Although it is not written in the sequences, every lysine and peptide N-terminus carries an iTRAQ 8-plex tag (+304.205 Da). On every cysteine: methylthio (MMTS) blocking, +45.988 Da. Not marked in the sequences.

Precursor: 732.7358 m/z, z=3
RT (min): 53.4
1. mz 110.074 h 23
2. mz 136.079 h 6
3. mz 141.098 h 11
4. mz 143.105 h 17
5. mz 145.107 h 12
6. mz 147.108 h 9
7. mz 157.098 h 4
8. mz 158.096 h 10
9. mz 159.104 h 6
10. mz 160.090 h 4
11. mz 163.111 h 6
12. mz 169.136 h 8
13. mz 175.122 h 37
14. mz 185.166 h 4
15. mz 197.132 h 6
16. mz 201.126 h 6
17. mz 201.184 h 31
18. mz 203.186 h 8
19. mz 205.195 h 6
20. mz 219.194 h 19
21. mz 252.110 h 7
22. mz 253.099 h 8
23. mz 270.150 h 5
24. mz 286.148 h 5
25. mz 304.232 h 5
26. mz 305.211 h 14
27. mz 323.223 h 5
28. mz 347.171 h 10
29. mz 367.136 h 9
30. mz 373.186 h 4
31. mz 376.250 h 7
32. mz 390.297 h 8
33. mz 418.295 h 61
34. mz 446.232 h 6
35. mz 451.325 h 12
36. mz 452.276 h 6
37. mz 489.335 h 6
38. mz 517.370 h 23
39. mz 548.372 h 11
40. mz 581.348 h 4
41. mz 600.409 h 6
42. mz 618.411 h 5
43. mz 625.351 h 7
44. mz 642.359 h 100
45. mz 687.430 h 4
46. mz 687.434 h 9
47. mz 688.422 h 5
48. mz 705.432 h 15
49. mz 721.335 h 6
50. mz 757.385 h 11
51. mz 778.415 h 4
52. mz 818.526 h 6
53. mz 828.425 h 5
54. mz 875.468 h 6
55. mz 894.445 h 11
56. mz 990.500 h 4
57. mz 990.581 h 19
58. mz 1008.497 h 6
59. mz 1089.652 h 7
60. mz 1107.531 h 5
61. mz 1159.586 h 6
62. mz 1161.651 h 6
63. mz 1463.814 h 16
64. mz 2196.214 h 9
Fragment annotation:
642.36	y6
418.30	b1
175.12	y1
517.37	b2
990.58	b7
705.43	b4
305.21	tag ion
757.39	y7
894.45	y8
347.17	y3
687.43	b4-H2O
367.14	int NHD
390.30	a1
252.11	int NH
1089.65	b8
818.53	b5
600.41	b3-H2O
1008.50	y9
446.23	y4
618.41	b3
157.10	int VG
Candidates, best first:
1. LVTSIGDVVNHDPVVGDR	very strong
Mods: only the fixed ones | Formula: C88[13C]7H158N27[15N]O31 | Bonds covered: 14 of 17 | Source protein: Glycogen phosphorylase, brain form (PYGB, P11216) | Protein positions: 623-640 | Neutral mass: 2195.186 Da | Stretches of unproven order: G6-D7, P13-V14, G16-D17

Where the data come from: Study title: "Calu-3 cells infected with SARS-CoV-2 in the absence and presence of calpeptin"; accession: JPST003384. Sample: Homo sapiens. Recorded for this sample: strain: Calu-3; material: cells. The peptides result from digestion with trypsin. The experiment used TripleTOF 5600 as its mass spectrometer.